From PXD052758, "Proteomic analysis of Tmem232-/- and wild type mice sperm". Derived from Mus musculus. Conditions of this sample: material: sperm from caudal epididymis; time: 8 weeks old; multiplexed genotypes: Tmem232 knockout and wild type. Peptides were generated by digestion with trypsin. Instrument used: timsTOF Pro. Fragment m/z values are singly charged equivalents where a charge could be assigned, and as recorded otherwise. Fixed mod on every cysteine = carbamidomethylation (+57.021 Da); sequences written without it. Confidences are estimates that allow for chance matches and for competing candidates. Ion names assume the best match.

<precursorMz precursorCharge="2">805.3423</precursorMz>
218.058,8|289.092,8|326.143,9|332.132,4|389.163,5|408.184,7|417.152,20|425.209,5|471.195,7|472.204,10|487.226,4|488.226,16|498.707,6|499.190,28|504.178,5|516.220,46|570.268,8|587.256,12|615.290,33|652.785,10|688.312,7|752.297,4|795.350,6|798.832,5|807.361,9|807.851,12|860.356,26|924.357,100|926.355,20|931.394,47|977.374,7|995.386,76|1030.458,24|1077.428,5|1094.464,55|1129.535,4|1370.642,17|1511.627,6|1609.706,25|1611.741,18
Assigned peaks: 218.058 = int. GC | 289.092 = b3+ | 417.152 = b4+ | 488.226 = a5+ | 499.190 = b5-NH3+ | 516.220 = b5+ | 615.290 = b6+ | 652.785 = y12-NH3++ | 860.356 = y8-CH4SO+ | 924.357 = y8+ | 931.394 = y9-CH4SO+ | 977.374 = y9-H2O+ | 995.386 = y9+ | 1030.458 = y10-CH4SO+ | 1077.428 = y10-NH3+ | 1094.464 = y10+
What it could be:
1. AGCQVVAPSDMM[Oxidation]DGR (45%)
2. AGCQVVAPSDM[Oxidation]MDGR (45%)
Positional isomers that this scan does not fully resolve.
Protein's organism: Mus musculus